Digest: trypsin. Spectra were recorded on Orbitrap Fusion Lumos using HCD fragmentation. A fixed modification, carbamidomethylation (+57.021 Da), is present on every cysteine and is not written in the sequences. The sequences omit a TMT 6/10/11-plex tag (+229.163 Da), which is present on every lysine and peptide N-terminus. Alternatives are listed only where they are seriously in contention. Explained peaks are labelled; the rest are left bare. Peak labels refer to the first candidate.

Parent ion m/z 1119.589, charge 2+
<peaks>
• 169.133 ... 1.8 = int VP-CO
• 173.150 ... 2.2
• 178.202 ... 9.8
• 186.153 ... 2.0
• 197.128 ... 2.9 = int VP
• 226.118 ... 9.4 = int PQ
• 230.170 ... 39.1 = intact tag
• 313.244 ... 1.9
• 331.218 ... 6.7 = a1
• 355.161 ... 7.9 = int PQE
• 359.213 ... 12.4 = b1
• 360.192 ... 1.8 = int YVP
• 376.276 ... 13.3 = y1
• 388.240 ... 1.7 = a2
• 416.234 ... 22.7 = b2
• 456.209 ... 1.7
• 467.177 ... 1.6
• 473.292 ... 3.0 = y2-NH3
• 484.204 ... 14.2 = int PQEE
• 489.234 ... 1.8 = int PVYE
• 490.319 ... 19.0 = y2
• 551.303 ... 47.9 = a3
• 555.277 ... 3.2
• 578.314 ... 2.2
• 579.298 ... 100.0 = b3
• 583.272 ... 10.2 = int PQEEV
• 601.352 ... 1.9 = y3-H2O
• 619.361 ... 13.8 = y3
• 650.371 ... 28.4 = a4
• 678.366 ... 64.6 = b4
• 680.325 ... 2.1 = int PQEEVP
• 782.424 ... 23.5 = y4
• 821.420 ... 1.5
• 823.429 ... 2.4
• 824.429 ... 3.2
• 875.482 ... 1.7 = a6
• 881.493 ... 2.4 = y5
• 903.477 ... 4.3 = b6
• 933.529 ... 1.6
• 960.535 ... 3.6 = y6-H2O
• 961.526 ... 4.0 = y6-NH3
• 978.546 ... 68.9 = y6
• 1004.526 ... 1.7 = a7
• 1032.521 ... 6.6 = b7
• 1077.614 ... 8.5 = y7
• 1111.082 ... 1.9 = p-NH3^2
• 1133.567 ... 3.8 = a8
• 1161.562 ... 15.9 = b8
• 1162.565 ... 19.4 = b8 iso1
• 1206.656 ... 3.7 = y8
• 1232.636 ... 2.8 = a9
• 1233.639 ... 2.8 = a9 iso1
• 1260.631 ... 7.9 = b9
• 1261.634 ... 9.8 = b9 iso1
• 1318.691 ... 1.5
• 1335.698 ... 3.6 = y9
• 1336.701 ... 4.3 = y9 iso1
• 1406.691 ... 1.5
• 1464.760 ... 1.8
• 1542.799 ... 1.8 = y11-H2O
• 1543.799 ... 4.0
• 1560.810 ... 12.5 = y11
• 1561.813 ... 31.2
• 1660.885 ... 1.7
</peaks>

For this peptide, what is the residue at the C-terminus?
That is lysine (K).

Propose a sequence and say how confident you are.
1) EGYVPQEEVPVYENK (very high, 99%)

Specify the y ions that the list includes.
y1, y2, y3, y4, y5, y6, y7, y8, y9 and y11.

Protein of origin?
Partner of Y14 and mago (Pym1, Q8CHP5), residues 34 to 48.